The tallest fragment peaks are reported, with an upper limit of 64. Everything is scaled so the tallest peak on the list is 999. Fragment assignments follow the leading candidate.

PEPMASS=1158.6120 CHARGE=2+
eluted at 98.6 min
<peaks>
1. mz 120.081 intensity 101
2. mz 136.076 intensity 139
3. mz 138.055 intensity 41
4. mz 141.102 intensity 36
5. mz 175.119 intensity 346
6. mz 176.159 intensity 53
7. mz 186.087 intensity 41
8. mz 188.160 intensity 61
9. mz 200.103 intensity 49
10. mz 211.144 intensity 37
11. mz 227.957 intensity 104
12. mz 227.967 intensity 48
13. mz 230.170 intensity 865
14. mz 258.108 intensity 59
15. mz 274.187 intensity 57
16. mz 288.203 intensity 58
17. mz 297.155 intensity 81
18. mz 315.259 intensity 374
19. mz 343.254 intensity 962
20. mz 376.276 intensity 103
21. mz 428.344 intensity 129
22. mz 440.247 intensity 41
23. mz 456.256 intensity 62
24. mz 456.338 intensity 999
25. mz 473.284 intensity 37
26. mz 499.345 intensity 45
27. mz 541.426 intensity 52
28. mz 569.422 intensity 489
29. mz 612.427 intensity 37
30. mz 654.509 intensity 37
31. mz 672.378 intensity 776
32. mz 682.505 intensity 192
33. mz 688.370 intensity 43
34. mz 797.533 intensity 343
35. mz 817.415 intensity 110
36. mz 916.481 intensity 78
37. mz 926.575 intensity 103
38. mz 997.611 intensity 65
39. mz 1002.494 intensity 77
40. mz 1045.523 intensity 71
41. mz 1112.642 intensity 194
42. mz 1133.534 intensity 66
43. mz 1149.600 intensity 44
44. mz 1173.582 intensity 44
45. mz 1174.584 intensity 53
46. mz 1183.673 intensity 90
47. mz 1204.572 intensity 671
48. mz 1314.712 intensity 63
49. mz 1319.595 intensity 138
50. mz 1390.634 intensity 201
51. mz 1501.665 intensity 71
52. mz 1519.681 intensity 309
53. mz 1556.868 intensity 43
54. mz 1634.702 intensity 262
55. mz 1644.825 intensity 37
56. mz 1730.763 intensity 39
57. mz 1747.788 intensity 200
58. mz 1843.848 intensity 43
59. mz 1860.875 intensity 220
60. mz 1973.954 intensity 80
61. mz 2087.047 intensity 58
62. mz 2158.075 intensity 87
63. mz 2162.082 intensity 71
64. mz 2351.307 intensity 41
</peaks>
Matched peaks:
  175.119 y1
  186.087 int. NA
  200.103 int. AQ
  230.170 cleaved tag
  258.108 int. ADA
  288.203 y2
  315.259 a1
  343.254 b1
  428.344 a2
  456.256 y4-NH3
  456.338 b2
  473.284 y4
  541.426 a3
  569.422 b3
  654.509 a4
  672.378 y6
  682.505 b4
  797.533 b5
  926.575 b6
  997.611 b7
  1002.494 y9
  1112.642 b8
  1133.534 y10
  1149.600 precursor-H2O++
  1183.673 b9
  1204.572 y11
  1314.712 b10
  1319.595 y12
  1390.634 y13
  1501.665 y14-H2O
  1519.681 y14
  1634.702 y15
  1644.825 b13
  1730.763 y16-NH3
  1747.788 y16
  1843.848 y17-NH3
  1860.875 y17
  1973.954 y18
Best match: (tmt)-LIILDEADAMTNDAQNALR - firm
Elemental formula: C95[13C]4H167N26[15N]O34S
Calculated mass: 2315.1994 Da
Precursor error: +4.3 ppm
Intensity explained: 84%
Bonds covered: 14 of 18
Protein's organism: Drosophila melanogaster
Precursor neutral mass: 2315.209 Da
Order not shown by the fragments: T11-D13, A14-Q15, N16-A17

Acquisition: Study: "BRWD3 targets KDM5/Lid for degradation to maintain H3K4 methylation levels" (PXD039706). The sample analysed here came from Drosophila melanogaster. The sample: material: embryos; time: 18-24 h after egg laying; extract: anti-HA immunoprecipitation; mixed conditions: BRWD3-HA IP and Oregon-R control IP, 3 replicates each. Proteolysis: trypsin. The instrument was Orbitrap Fusion, and the fragmentation method was HCD.